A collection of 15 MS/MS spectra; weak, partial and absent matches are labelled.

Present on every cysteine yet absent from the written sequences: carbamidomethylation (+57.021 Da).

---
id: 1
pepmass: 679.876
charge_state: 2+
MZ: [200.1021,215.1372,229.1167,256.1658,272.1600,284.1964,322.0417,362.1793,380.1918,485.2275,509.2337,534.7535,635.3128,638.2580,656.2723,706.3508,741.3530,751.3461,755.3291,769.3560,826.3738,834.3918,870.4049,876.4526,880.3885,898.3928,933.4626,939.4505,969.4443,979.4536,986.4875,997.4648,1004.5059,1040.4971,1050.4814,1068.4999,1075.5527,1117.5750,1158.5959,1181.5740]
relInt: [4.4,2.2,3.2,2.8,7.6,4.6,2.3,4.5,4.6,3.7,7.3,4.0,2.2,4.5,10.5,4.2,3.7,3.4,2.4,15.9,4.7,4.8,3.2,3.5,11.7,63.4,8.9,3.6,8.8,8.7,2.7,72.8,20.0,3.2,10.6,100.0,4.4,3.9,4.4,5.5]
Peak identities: 635.3128 -> y6; 706.3508 -> y7 +A; 876.4526 -> y9 +GL; 1004.5059 -> y11 +GA; 1075.5527 -> y12 +A; 284.1964 -> b3 +VAI; 986.4875 -> y11-H2O
Possible identities:
1. VAIAGAGLAGLSCAK (confidence 90%)

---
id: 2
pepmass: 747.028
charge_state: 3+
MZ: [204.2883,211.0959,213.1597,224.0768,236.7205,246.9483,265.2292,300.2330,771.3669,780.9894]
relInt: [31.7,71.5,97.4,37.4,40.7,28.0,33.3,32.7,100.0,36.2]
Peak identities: 771.3669 -> y7; 213.1597 -> b2 +IV
Possible identities:
1. IVAGEDIGTHFEAQPQADNAR (confidence 60%)

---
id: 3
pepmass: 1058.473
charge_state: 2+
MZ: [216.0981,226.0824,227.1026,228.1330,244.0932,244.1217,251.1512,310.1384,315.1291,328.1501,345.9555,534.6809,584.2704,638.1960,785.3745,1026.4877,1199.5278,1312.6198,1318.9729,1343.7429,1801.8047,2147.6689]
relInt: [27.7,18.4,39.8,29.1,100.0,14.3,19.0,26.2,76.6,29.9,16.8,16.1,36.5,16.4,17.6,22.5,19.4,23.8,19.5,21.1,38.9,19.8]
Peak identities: 584.2704 -> y5; 1801.8047 -> y16; 244.0932 -> b2 +NE; 315.1291 -> b3 +A; 226.0824 -> b2-H2O; 216.0981 -> a2; 227.1026 -> int(PE); 251.1512 -> int(LH); 310.1384 -> int(PET-H2O); 328.1501 -> int(PET)
Possible identities:
1. NEAPETSVM(ox)DLESLHIADE (confidence 60%)

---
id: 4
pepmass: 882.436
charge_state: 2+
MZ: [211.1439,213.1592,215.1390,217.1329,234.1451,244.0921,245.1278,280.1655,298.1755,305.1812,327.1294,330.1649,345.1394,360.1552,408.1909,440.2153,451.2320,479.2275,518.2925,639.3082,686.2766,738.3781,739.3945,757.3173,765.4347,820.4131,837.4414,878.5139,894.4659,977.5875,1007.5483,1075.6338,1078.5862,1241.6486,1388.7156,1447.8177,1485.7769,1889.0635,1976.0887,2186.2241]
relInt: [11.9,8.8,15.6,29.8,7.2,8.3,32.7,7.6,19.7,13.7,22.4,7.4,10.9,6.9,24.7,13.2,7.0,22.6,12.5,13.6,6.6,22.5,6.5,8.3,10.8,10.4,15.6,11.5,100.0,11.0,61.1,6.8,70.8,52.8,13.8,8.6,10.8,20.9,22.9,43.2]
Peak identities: 451.2320 -> y3 +FER; 639.3082 -> y5 +TS; 738.3781 -> y6 +V; 837.4414 -> y7 +V; 894.4659 -> y8 +G; 1007.5483 -> y9 +L; 1078.5862 -> y10 +A; 1241.6486 -> y11 +Y; 1388.7156 -> y12 +F; 1485.7769 -> y13 +P; 686.2766 -> b5; 757.3173 -> b6 +A; 820.4131 -> y7-NH3; 217.1329 -> int(PF-CO); 245.1278 -> int(PF); 360.1552 -> int(DPF); 408.1909 -> int(PFY); 479.2275 -> int(PFYA)
Possible identities:
1. YDPFYALGVVTSFER (confidence 99%)

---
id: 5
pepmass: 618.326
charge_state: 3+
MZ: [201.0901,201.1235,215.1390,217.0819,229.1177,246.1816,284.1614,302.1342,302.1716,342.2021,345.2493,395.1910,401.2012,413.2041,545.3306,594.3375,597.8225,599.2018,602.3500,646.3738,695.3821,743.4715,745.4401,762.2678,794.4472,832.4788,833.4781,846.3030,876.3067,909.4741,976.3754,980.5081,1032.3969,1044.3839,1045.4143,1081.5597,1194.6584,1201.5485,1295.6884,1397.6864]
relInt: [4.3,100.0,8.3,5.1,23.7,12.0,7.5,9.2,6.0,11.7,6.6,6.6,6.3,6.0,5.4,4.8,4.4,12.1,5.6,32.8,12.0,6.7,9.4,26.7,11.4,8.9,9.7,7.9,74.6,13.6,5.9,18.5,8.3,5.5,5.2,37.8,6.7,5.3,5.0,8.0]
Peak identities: 594.3375 -> y4; 695.3821 -> y5 +T; 794.4472 -> y6 +V; 909.4741 -> y7 +D; 980.5081 -> y8 +A; 1081.5597 -> y9 +T; 1194.6584 -> y10 +L; 597.8225 -> y10++; 1295.6884 -> y11 +T; 229.1177 -> b2 +DL; 201.1235 -> a2; 215.1390 -> int(LT); 217.0819 -> int(ES); 284.1614 -> int(SLT-H2O); 302.1716 -> int(SLT); 401.2012 -> int(LTAD)
Possible identities:
1. DLESLTLTADVTQYKR (confidence 99%)

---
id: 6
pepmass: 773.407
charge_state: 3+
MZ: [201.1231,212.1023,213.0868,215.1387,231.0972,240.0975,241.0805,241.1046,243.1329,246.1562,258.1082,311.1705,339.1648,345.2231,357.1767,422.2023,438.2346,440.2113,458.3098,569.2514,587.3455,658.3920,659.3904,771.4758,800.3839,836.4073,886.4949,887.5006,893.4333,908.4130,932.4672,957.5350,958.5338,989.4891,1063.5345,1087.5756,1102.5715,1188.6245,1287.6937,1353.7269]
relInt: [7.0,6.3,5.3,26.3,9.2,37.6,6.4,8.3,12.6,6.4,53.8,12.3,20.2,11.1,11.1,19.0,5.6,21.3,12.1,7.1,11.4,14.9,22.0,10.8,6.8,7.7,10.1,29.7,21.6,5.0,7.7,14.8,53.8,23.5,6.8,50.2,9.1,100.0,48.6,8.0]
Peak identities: 932.4672 -> y10; 989.4891 -> y11 +G; 1102.5715 -> y12 +I; 215.1387 -> b2 +TL
Possible identities:
1. TLAGATETGTVTIIGGGDSVAAVEK (confidence 60%)

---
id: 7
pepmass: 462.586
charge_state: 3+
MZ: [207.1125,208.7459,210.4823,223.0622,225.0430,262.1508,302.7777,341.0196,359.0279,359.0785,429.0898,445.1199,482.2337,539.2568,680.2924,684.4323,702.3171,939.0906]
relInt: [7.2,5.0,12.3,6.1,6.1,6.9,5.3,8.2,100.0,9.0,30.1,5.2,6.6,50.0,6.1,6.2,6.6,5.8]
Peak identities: 262.1508 -> y2 +SR; 482.2337 -> y4 +GY; 539.2568 -> y5 +G; 702.3171 -> y6 +Y; 684.4323 -> b6
Possible identities:
1. KIIIDTYGGYSR (confidence 90%)

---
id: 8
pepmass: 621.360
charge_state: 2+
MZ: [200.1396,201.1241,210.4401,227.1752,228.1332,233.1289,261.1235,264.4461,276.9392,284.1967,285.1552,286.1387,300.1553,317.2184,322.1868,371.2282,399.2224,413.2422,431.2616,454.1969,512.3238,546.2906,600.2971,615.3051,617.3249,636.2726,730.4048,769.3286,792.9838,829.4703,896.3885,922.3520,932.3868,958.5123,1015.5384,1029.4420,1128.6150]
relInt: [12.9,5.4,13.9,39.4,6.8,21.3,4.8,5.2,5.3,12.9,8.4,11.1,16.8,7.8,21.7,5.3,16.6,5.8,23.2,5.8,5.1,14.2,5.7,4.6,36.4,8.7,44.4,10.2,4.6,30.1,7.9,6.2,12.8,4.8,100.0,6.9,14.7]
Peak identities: 317.2184 -> y3 +GLK; 431.2616 -> y4 +N; 546.2906 -> y5 +D; 617.3249 -> y6 +A; 730.4048 -> y7 +I; 829.4703 -> y8 +V; 958.5123 -> y9 +E; 1015.5384 -> y10 +G; 1128.6150 -> y11 +L; 227.1752 -> b2 +IL; 284.1967 -> b3 +G; 413.2422 -> b4 +E; 600.2971 -> y6-NH3; 300.1553 -> y6-H2O++; 285.1552 -> int(NGL); 286.1387 -> int(GEV); 399.2224 -> int(LGEV)
Possible identities:
1. ILGEVIADNGLK (confidence 99%)

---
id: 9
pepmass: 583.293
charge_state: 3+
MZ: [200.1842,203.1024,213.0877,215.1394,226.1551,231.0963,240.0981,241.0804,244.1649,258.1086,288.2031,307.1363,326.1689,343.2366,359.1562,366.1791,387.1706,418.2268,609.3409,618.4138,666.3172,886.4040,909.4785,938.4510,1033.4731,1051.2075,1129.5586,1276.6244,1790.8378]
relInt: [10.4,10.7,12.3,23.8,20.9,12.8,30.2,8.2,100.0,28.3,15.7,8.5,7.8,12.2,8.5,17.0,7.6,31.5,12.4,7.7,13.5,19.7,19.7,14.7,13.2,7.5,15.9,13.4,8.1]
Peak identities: 244.1649 -> y2 +PK; 343.2366 -> y3 +V; 609.3409 -> y5 +HE; 909.4785 -> y8 +SNV; 1129.5586 -> y10 +GY; 1276.6244 -> y11 +F; 215.1394 -> b2 +LT; 226.1551 -> y2-H2O; 326.1689 -> b3-H2O; 203.1024 -> int(TE-CO); 213.0877 -> int(TE-H2O); 231.0963 -> int(TE); 240.0981 -> int(EQ-H2O); 258.1086 -> int(EQ); 359.1562 -> int(TEQ); 366.1791 -> int(VHE)
Possible identities:
1. LTEQFGYSNVHEVPK (confidence 99%)

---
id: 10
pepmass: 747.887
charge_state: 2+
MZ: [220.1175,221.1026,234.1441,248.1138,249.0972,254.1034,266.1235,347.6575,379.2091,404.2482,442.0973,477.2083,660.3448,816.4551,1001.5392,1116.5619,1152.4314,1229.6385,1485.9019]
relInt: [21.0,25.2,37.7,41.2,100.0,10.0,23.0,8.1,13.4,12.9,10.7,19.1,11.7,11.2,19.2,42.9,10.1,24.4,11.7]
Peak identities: 234.1441 -> y2 +SK; 404.2482 -> y4 +GI; 816.4551 -> y8; 1001.5392 -> y10 +AN; 1116.5619 -> y11 +D; 1229.6385 -> y12 +I; 266.1235 -> b2 +QH; 379.2091 -> b3 +I; 248.1138 -> b2-H2O; 249.0972 -> b2-NH3; 477.2083 -> b4-NH3
Possible identities:
1. QHIDANLNNAGISK (confidence 90%)

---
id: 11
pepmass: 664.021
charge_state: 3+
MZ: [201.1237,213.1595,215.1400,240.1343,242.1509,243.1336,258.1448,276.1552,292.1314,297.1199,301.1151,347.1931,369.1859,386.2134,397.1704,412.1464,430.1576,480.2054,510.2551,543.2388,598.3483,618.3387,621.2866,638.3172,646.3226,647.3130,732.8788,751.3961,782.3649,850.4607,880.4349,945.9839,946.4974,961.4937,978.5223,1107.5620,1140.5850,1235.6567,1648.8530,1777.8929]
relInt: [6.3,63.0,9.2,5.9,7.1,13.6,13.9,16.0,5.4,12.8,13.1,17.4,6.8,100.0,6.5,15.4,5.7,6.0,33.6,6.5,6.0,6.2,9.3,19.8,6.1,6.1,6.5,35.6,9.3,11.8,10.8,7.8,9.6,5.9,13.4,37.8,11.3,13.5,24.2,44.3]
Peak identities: 276.1552 -> y2 +EK; 347.1931 -> y3 +A; 510.2551 -> y4 +Y; 638.3172 -> y5 +Q; 751.3961 -> y6 +I; 850.4607 -> y7 +V; 978.5223 -> y8 +Q; 1107.5620 -> y9 +E; 1235.6567 -> y10 +K; 618.3387 -> y10++; 1648.8530 -> y14; 1777.8929 -> y15 +E; 945.9839 -> y16++ +L; 213.1595 -> b2 +VL; 1140.5850 -> b10; 258.1448 -> y2-H2O; 621.2866 -> y5-NH3; 961.4937 -> y8-NH3; 880.4349 -> y15-H2O++; 215.1400 -> int(LE-CO); 242.1509 -> int(IQ); 243.1336 -> int(LE); 301.1151 -> int(GQD); 430.1576 -> int(EGQD)
Possible identities:
1. VLEGQDLKEQVIQYAEK (confidence 99%)

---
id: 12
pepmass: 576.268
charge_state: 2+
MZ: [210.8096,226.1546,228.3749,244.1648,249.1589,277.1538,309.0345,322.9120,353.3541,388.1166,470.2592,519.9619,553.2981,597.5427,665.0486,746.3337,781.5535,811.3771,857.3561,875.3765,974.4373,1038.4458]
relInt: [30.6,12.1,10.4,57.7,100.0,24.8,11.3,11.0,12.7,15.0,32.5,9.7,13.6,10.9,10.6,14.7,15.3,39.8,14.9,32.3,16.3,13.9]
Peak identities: 244.1648 -> y2 +PK; 470.2592 -> y4 +PE; 746.3337 -> y6 +EM(ox); 875.3765 -> y7 +E; 1038.4458 -> y8 +Y; 277.1538 -> b2 +LY; 226.1546 -> y2-H2O; 553.2981 -> y5-CH4SO; 811.3771 -> y7-CH4SO; 974.4373 -> y8-CH4SO; 249.1589 -> a2
Possible identities:
1. LYEEM(ox)PEPK (confidence 99%)

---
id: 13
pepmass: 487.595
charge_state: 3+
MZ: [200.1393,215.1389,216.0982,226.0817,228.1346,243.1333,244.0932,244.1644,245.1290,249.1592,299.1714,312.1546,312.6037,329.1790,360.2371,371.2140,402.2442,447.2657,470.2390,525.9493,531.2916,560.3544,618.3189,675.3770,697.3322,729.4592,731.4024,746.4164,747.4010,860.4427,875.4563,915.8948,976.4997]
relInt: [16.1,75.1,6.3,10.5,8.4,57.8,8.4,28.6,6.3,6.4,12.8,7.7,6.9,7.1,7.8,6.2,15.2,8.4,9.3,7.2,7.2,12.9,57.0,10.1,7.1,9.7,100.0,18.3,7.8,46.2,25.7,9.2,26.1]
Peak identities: 360.2371 -> y3 +GKR; 447.2657 -> y4 +S; 560.3544 -> y5 +L; 675.3770 -> y6 +D; 746.4164 -> y7 +A; 875.4563 -> y8 +E; 976.4997 -> y9 +T
Possible identities:
1. SVANLTEADLSGKR (confidence 99%)

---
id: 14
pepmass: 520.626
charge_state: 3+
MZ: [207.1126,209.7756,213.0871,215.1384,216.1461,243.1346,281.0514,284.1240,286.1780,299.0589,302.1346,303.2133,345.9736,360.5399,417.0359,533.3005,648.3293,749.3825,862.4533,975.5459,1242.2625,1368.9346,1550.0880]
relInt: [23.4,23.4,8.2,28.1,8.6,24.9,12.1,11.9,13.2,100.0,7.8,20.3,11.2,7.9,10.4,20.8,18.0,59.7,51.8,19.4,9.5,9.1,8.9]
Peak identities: 303.2133 -> y2 +KR; 533.3005 -> y4 +TE; 648.3293 -> y5 +D; 749.3825 -> y6 +T; 862.4533 -> y7 +L; 975.5459 -> y8 +L; 284.1240 -> int(ETA-H2O); 286.1780 -> int(TAL); 302.1346 -> int(ETA)
Possible identities:
1. GILETALLTDTEKR (confidence 90%)

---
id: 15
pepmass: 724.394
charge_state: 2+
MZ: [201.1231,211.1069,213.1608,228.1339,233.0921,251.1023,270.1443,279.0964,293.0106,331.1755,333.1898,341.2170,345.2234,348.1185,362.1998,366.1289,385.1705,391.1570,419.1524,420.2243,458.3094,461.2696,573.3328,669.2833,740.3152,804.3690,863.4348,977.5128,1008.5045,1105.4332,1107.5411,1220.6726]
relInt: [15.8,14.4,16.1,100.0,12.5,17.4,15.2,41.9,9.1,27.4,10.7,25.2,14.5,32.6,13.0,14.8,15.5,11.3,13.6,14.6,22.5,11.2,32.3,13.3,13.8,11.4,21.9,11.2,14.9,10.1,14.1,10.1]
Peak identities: 362.1998 -> y3 +TNK; 461.2696 -> y4 +V; 1008.5045 -> y9; 1220.6726 -> y11 +LV; 228.1339 -> b2 +VQ; 341.2170 -> b3 +L; 211.1069 -> b2-NH3
Possible identities:
1. VQLVGDDLFVTNK (confidence 90%)

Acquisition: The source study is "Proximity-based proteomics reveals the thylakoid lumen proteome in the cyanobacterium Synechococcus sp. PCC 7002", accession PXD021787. Species in the dataset: Synechococcus sp. and Picosynechococcus sp. PCC 7002. Enzymatic digestion was performed using trypsin. Mass spectrometer: Q Exactive HF-X. The software merged each recognised isotope cluster into one peak at charge 1.